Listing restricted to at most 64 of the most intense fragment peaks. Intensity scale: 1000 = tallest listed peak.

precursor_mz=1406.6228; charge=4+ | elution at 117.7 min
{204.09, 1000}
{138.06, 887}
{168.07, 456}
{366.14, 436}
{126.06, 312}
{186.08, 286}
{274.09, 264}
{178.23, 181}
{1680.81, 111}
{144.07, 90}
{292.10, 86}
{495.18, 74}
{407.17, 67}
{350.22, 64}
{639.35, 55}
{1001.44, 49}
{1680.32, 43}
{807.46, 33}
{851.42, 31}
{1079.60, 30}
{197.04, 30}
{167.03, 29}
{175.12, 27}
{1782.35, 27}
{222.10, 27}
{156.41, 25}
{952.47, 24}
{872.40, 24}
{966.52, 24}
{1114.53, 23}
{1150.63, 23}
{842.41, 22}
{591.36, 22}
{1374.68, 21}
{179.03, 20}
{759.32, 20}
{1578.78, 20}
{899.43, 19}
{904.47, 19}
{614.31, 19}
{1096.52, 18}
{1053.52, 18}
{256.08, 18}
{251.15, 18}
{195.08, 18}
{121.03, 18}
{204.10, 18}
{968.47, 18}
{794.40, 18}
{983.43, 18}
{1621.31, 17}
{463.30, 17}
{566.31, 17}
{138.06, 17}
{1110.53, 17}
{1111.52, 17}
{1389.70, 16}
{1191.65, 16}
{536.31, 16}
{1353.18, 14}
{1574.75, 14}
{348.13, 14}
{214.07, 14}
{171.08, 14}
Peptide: VIHLQFNNIASITDDTFC[Carbamidomethyl]KANDTSYIR plus an N-glycan near 2467 Da; its composition is open
Confidence: very likely
Annotation: HexNAc fragment oxonium 138.06 | HexNAc fragment oxonium 144.07 | HexNAc-2H2O oxonium 168.07 | y1 175.12 | HexNAc-H2O oxonium 186.08 | HexNAc oxonium 204.09 | internal IH 251.15 | b3 350.22 | HexHexNAc oxonium 366.14 | b4 463.30 | b5 591.36 | y5 639.35 | b8 966.52 | b9 1079.60 | b10 1150.63 | Y0++ 1578.78 | Y1++ 1680.32 | Y1++ iso1 1680.81

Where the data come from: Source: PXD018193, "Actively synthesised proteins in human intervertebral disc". The material is from Homo sapiens. Enzymatic digestion was performed using trypsin. Fragmentation was carried out by HCD, with Orbitrap Fusion Lumos as the instrument.